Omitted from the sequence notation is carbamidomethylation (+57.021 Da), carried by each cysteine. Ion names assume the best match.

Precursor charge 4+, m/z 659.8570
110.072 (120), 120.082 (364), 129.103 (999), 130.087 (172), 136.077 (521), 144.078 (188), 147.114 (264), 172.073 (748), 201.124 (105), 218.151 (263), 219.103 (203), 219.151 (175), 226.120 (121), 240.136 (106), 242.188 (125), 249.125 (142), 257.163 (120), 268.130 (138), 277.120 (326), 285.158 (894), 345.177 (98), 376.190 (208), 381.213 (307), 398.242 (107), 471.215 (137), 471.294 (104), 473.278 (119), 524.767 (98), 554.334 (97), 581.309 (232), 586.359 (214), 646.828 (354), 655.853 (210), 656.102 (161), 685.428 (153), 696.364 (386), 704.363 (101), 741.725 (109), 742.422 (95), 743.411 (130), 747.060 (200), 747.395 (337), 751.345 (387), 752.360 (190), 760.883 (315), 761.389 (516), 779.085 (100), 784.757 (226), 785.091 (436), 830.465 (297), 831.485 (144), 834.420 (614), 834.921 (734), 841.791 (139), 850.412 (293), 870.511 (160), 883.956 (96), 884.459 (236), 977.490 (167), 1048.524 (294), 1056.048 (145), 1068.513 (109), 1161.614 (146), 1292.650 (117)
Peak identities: 110.07 [H immonium]; 120.08 [F immonium]; 129.10 [y1-H2O]; 130.09 [y1-NH3]; 136.08 [Y immonium]; 144.08 [a2]; 147.11 [y1]; 172.07 [b2]; 201.12 [y2-NH3]; 218.15 [y2]; 242.19 [int. IK]; 249.13 [int. FE-CO]; 257.16 [a3]; 268.13 [b3-NH3]; 277.12 [int. FE]; 285.16 [b3]; 345.18 [int. KTD]; 376.19 [int. VFE]; 381.21 [y3]; 398.24 [b4]; 473.28 [int. KTDK]; 524.77 [y9^2]; 581.31 [y10^2]; 646.83 [y11^2]; 696.36 [y12^2]; 704.36 [y18^3]; 742.42 [b7]; 747.06 [y19^3]; 747.40 [y19^3+i]; 760.88 [y13^2]; 761.39 [y13^2+i]; 784.76 [y20^3]; 785.09 [y20^3+i]; 830.47 [b15^2]; 834.42 [y14^2]; 834.92 [y14^2+i]; 870.51 [b8]; 883.96 [y15^2]; 977.49 [y8]; 1048.52 [y9]; 1056.05 [y18^2]; 1161.61 [y10]; 1292.65 [y11]
Possible identities:
1. NGIIKTDKVFEVMLATDRSHYAK: 99%
Precursor mass error: +7.5 ppm; Explained intensity: 78%; Bonds covered: 16 of 22; Measured neutral mass: 2635.399 Da

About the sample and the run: Sample from Homo sapiens. The protease used was trypsin. These are HCD spectra.